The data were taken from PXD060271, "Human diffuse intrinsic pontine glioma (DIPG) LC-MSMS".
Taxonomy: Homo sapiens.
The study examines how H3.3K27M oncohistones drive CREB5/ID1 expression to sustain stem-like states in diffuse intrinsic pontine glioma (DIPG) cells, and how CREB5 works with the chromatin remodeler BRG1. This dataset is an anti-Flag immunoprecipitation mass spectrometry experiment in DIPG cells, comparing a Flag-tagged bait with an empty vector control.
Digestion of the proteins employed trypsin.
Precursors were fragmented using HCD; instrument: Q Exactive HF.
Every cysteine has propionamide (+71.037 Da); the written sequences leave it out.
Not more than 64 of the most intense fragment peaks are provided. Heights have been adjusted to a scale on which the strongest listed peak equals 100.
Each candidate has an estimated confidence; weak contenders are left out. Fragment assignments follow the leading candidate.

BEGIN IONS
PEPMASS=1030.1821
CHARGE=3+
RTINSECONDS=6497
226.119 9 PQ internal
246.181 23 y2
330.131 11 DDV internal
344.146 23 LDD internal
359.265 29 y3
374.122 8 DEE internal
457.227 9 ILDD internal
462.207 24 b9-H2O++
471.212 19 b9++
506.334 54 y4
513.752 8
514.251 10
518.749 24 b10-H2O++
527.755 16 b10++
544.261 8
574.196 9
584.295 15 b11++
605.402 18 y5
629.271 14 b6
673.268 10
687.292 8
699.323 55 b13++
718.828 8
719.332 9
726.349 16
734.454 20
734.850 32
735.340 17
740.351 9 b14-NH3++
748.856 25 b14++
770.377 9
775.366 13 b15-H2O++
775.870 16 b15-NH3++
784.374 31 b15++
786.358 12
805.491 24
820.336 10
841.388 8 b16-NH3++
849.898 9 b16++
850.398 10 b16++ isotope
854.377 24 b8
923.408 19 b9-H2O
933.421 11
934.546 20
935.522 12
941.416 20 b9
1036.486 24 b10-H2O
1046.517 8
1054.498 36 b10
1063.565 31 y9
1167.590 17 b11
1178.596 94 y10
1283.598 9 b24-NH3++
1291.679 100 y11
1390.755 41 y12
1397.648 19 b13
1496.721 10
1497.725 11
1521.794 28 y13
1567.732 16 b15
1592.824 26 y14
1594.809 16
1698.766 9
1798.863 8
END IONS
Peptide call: VM(ox)AHSSPQSILDDVAMVLDEEAEVFIVK (very strong, 99%)
Mass error: +3.2 ppm
Matched intensity: 76%